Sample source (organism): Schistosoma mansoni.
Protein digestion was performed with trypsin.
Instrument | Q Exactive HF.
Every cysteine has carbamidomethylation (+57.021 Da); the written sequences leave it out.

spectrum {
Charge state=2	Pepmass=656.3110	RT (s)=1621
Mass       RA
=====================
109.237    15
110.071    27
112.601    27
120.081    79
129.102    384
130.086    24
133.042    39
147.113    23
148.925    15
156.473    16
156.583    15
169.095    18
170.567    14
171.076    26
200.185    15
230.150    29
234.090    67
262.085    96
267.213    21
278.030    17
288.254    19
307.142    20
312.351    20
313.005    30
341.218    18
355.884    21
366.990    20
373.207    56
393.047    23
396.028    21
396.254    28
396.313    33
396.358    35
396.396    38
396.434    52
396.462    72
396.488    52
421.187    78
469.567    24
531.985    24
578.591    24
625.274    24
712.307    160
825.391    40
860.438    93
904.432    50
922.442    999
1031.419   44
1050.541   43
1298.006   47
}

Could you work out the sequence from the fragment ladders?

A neutral mass of 1310.607 Da follows from the precursor at m/z 656.3110 with charge 2+.

y ions, from the C-terminus, starting at water plus a proton (19.018):
y1 147.113: +128.095 = K
y2 307.142: +160.029 = C(+57.02)
y? 421.187: +114.045 = maybe N, or G + G
y? 625.274: +204.087 = a gap that could be F + G
y? 712.307: +87.033 = S
y? 825.391: +113.084 = L/I
y? 922.442: +97.051 = P
y? 1050.541: +128.099 = K
Last y ion to whole peptide (MH+): 261.07 = a gap that could be C(+57.02) + T, or M(+15.99) + N

These singly charged ions give only part of the sequence: [261.07 Da]KPLS[204.087 Da][114.045 Da]CK. L stands for leucine or isoleucine, which have the same mass.

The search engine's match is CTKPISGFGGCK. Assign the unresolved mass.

261.07 = C[Carbamidomethyl]T (calculated 261.078)
204.087 = GF (calculated 204.090)
114.045 = GG (calculated 114.043)
Calculated mass 1310.611 Da; observed 1310.607 Da.

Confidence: 0.99
Interpreted peaks:
120.081: imm. F
129.102: y1-H2O
130.086: y1-NH3
133.042: a1
147.113: y1
230.150: internal TK
234.090: a2
262.085: b2
307.142: y2
421.187: y4
625.274: y6
712.307: y7
825.391: y8
904.432: y9-H2O
922.442: y9
1050.541: y10